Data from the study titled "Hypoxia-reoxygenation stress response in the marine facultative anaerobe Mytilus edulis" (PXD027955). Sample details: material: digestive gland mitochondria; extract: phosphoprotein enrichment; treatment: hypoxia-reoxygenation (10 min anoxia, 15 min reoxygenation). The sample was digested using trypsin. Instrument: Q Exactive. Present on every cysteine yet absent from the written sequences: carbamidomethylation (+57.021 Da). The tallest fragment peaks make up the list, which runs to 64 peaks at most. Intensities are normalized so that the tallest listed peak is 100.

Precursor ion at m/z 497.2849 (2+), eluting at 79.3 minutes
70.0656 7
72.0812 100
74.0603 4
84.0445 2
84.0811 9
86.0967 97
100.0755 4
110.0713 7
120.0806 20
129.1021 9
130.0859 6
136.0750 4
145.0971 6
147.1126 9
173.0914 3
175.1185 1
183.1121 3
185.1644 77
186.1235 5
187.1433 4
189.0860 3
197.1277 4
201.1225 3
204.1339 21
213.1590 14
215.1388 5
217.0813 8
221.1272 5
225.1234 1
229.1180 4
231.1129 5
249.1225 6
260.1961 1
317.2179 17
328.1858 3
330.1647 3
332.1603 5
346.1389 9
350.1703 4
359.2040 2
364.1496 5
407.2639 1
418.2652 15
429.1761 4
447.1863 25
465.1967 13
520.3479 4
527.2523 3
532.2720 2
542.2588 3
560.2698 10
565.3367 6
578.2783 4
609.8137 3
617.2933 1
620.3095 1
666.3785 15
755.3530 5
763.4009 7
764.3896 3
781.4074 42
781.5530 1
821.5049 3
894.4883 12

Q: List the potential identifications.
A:
- VLDTFTIGK: confident

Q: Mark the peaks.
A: 147.1126 (y1), 204.1339 (y2), 317.2179 (y3), 418.2652 (y4), 565.3367 (y5), 666.3785 (y6), 781.4074 (y7), 894.4883 (y8), 213.1590 (b2), 328.1858 (b3), 129.1021 (y1-H2O), 130.0859 (y1-NH3), 186.1235 (y2-H2O), 201.1225 (y4-NH3(2+)), 763.4009 (y7-H2O), 185.1644 (a2), 187.1433 (int(TI-CO)), 189.0860 (int(DT-CO)), 197.1277 (int(TI-H2O)), 215.1388 (int(TI)), 217.0813 (int(DT)), 221.1272 (int(TF-CO)), 229.1180 (int(LD)), 231.1129 (int(TF-H2O)), 249.1225 (int(TF)), 330.1647 (int(LDT)), 332.1603 (int(TFT-H2O)), 346.1389 (int(DTF-H2O)), 350.1703 (int(TFT)), 364.1496 (int(DTF)), 465.1967 (int(DTFT)), 72.0812 (imm(V)), 74.0603 (imm(T)), 84.0811 (imm(K-NH3)), 86.0967 (imm(L/I)), 120.0806 (imm(F))

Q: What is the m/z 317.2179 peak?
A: m/z 317.2179: y3, the last 3 residues (IGK), charge 1+.